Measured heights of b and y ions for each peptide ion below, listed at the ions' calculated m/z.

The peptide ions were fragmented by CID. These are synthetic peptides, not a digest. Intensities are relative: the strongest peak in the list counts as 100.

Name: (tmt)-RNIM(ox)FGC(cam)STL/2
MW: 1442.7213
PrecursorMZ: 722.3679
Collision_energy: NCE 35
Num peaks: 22
233.150 6 y2
320.182 3 y3
386.271 11 b1
454.255 9 b5 2+
480.212 3 y4
482.765 12 b6 2+
500.314 12 b2
537.234 6 y5
562.781 26 b7 2+
606.297 54 b8 2+
613.398 25 b3
656.821 100 b9 2+
684.302 29 y6
760.434 17 b4
831.338 9 y7
907.502 17 b5
944.422 4 y8
964.524 4 b6
1058.464 2 y9
1124.554 3 b7
1211.586 6 b8
1312.634 1 b9

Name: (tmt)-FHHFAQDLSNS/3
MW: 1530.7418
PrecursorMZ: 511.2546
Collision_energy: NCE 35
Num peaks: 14
220.093 4 y2
307.125 3 y3
326.182 7 b3 2+
399.716 20 b4 2+
420.209 1 y4
435.235 3 b5 2+
499.264 82 b6 2+
514.298 4 b2
556.777 39 b7 2+
613.319 100 b8 2+
651.356 2 b3
656.835 76 b9 2+
713.857 83 b10 2+
798.425 2 b4

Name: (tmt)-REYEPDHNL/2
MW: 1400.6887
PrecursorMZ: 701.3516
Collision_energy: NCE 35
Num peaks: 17
246.145 2 y2
383.204 41 y3
386.271 3 b1
404.214 4 b4 2+
498.231 2 y4
510.253 89 b6 2+
515.314 5 b2
578.783 29 b7 2+
595.283 21 y5
635.804 81 b8 2+
678.377 12 b3
807.420 41 b4
887.389 4 y7
904.473 1 b5
1016.432 1 y8
1019.500 100 b6
1156.558 3 b7

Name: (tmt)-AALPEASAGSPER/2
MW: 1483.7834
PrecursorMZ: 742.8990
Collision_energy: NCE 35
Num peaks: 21
301.207 19 b1
372.244 45 b2
401.214 2 y3
485.328 50 b3
488.246 1 y4
545.268 3 y5
582.381 2 b4
616.305 4 y6
703.337 5 y7
711.424 16 b5
774.374 27 y8
782.461 5 b6
869.493 5 b7
903.417 3 y9
940.530 5 b8
997.552 4 b9
1000.469 100 y10
1084.584 13 b10
1113.553 14 y11
1184.591 18 y12
1310.679 8 b12

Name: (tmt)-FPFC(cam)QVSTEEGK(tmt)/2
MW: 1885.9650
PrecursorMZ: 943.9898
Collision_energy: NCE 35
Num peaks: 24
376.276 7 y1
377.239 40 b1
433.297 28 y2
474.291 2 b2
562.340 21 y3
621.360 14 b3
633.813 2 y9 2+
691.382 16 y4
707.348 2 y10 2+
781.390 9 b4
792.430 16 y5
879.462 61 y6
909.449 20 b5
978.531 22 y7
1008.517 19 b6
1095.549 8 b7
1106.589 14 y8
1196.597 4 b8
1266.620 21 y9
1325.640 13 b9
1413.688 5 y10
1454.682 18 b10
1510.741 100 y11
1511.704 54 b11

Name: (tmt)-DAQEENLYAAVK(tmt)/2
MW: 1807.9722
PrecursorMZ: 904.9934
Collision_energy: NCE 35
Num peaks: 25
345.197 65 b1
376.276 100 y1
416.234 12 b2
447.287 4 y6 2+
475.344 23 y2
504.308 8 y7 2+
544.293 12 b3
546.381 19 y3
617.418 31 y4
633.351 8 y9 2+
673.335 19 b4
732.898 12 y11 2+
780.482 31 y5
802.378 15 b5
893.566 8 y6
916.421 12 b6
1007.609 12 y7
1029.505 19 b7
1136.651 12 y8
1192.568 19 b8
1263.605 23 b9
1265.694 8 y9
1334.643 15 b10
1433.711 23 b11
1464.790 58 y11

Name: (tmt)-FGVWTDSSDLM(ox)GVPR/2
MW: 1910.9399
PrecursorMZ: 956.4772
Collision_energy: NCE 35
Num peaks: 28
272.172 2 y2
377.239 12 b1
428.262 5 y4
434.260 19 b2
533.328 39 b3
575.297 2 y5
688.381 40 y6
690.317 2 y12 2+
719.408 21 b4
739.851 4 y13 2+
803.408 3 y7
820.456 12 b5
890.440 3 y8
935.482 100 b6
977.472 40 y9
1022.514 4 b7
1092.499 7 y10
1109.547 3 b8
1193.547 14 y11
1224.573 95 b9
1337.657 8 b10
1379.626 21 y12
1478.694 5 y13
1484.693 3 b11
1535.716 8 y14
1541.714 2 b12
1640.783 9 b13
1737.836 2 b14

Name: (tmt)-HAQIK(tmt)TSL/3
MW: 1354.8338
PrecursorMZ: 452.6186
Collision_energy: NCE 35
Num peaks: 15
219.134 5 y2
283.666 33 b3 2+
320.182 11 y3
340.208 10 b4 2+
367.229 6 b1
395.765 4 y5 2+
438.266 12 b2
495.313 3 y7 2+
518.837 100 b5 2+
566.325 10 b3
569.361 17 b6 2+
612.877 5 b7 2+
677.440 12 y4
679.409 3 b4
790.524 5 y5

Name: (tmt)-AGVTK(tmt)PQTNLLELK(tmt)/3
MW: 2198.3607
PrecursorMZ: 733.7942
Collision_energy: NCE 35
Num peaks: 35
301.207 11 b1
358.229 10 b2
376.276 45 y1
422.789 2 y5 2+
457.297 18 b3
458.305 81 b5 2+
489.360 69 y2
506.831 20 b6 2+
530.334 2 y7 2+
558.345 14 b4
570.861 35 b7 2+
618.402 64 y3
621.385 32 b8 2+
642.890 14 y9 2+
678.406 100 b9 2+
791.490 82 b11 2+
821.519 16 y10 2+
844.570 21 y5
856.011 65 b12 2+
872.043 39 y11 2+
912.553 41 b13 2+
915.603 23 b5
921.577 9 y12 2+
950.088 31 y13 2+
958.613 22 y6
1012.656 31 b6
1059.661 14 y7
1140.714 3 b7
1187.720 2 y8
1241.762 2 b8
1284.772 44 y9
1355.805 2 b9
1468.889 1 b10
1581.973 1 b11
1711.015 2 b12

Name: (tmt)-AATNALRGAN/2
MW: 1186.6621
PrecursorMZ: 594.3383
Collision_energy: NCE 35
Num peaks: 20
261.119 2 y3
301.207 23 b1
358.196 2 y7 2+
372.244 18 b2
408.720 1 y8 2+
417.220 5 y4
444.238 1 y9 2+
464.282 100 b7 2+
473.292 16 b3
492.793 13 b8 2+
528.312 30 b9 2+
530.305 9 y5
587.335 35 b4
601.342 7 y6
658.372 67 b5
715.385 10 y7
771.456 48 b6
816.432 17 y8
887.469 29 y9
927.557 2 b7

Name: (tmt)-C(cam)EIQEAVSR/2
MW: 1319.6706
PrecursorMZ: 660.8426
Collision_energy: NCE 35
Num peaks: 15
262.151 6 y2
361.219 6 y3
390.201 26 b1
432.257 97 y4
519.243 70 b2
561.299 13 y5
632.328 53 b3
689.358 23 y6
760.386 39 b4
802.442 60 y7
889.429 100 b5
931.484 43 y8
960.466 51 b6
1059.534 54 b7
1146.566 29 b8

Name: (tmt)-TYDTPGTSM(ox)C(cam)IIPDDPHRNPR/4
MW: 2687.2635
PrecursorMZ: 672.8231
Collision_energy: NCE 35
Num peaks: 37
331.218 3 b1
368.516 2 y9 3+
386.215 3 y3
388.717 36 y6 2+
446.231 29 y7 2+
494.281 3 b2
497.249 8 y12 3+
503.744 3 y8 2+
542.316 5 y4
546.261 19 y13 3+
552.271 54 y9 2+
575.272 32 y14 3+
608.813 43 y10 2+
609.308 65 b3
627.961 13 y16 3+
660.312 100 y17 3+
665.355 29 y11 2+
693.995 8 y18 3+
710.356 71 b4
732.337 3 y19 3+
745.370 76 y12 2+
768.359 3 b18 3+
776.427 5 y6
786.692 5 y20 3+
806.374 5 b19 3+
807.409 5 b5
818.888 41 y13 2+
838.725 13 b20 3+
862.404 25 y14 2+
864.430 11 b6
891.454 5 y7
912.928 6 y15 2+
941.438 10 y16 2+
965.478 11 b7
989.965 11 y17 2+
1052.510 3 b8
1098.002 2 y19 2+